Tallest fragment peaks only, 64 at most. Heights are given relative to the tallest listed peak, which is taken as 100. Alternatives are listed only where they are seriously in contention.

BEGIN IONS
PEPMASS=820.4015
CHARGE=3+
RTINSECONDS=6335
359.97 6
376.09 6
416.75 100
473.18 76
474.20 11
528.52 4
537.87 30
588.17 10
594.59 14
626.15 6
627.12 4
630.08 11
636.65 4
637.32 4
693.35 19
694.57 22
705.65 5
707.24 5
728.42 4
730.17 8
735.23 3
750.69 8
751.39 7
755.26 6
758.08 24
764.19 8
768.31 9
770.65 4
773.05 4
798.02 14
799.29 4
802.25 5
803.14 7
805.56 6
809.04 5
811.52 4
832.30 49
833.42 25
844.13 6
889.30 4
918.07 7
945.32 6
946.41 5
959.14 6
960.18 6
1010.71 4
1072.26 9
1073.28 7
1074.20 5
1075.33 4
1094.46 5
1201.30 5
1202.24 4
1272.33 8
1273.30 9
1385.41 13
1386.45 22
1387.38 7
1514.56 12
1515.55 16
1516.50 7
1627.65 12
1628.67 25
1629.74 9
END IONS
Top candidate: EYFGEFGEIEAIELPM[Oxidation]DPK[TMT6plex]
Assignment confidence: 99%
Alternative assignments: nothing close
Calculated monoisotopic mass: 2458.1817 Da
Precursor error: +0.4 ppm
Intensity explained: 68%
Cleavages seen: 13 of 18
Protein match: Heterogeneous nuclear ribonucleoprotein A/B (HNRNPAB, Q99729)
Taxon: Homo sapiens
Order not fixed by the main ion series: E1-E5, G7-E8
Fragment annotation:
ion	m/z
y1	376.09
y5²⁺	416.75
y2	473.18
y2 iso1	474.20
y7²⁺	537.87
y3	588.17
y8²⁺	594.59
b5	626.15
y9²⁺	630.08
b11²⁺	636.65
b12²⁺	693.35
y10²⁺	694.57
y4	735.23
y11²⁺	750.69
b6-H2O	755.26
b13²⁺	758.08
b6	773.05
a7	802.25
y5	832.30
y5 iso1	833.42
y6	945.32
b8	959.14
b9	1072.26
b9 iso1	1073.28
b10	1201.30
b10 iso1	1202.24
b11	1272.33
b12	1385.41
b13	1514.56
b14	1627.65

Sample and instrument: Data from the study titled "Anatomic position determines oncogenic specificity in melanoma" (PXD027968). Origin (species): Homo sapiens. The proteins were cleaved with trypsin. Acquisition details: instrument Orbitrap Fusion Lumos, fragmentation CID. Fragment tolerance: 0.5 m/z.